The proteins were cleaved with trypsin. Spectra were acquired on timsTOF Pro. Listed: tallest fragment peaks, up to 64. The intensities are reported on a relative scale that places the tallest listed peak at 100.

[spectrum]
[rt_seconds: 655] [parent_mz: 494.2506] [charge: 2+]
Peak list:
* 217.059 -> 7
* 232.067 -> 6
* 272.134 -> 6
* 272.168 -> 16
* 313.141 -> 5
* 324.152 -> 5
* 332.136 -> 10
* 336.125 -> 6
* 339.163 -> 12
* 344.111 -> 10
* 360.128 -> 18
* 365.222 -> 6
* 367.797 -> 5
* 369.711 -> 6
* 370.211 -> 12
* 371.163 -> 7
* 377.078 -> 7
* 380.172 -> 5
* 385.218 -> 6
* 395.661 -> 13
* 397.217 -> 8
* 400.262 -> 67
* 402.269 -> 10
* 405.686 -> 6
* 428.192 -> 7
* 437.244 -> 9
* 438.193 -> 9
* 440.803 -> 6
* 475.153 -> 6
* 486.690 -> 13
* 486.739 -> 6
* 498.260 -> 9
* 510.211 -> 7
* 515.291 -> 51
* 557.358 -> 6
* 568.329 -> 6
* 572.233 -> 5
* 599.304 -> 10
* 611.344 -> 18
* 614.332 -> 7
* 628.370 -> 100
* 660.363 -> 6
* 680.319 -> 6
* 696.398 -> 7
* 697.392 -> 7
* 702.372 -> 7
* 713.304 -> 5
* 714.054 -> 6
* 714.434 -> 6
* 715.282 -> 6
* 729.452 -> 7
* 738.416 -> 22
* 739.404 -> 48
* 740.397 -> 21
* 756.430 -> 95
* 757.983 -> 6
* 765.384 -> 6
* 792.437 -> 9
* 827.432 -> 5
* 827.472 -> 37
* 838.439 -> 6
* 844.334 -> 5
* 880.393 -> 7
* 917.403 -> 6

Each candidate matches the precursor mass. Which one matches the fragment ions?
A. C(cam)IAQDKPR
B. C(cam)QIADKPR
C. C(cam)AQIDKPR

Option C, C(cam)AQIDKPR. The counts of b and y ions that match are 4 for A, 4 for B and 7 for C.

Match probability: 0.99
What each peak is:
272.168	y2
332.136	a3
360.128	b3
369.711	y6-H2O++
370.211	y6-NH3++
400.262	y3
498.260	y4-NH3
515.291	y4
611.344	y5-NH3
628.370	y5
738.416	y6-H2O
739.404	y6-NH3
756.430	y6
827.472	y7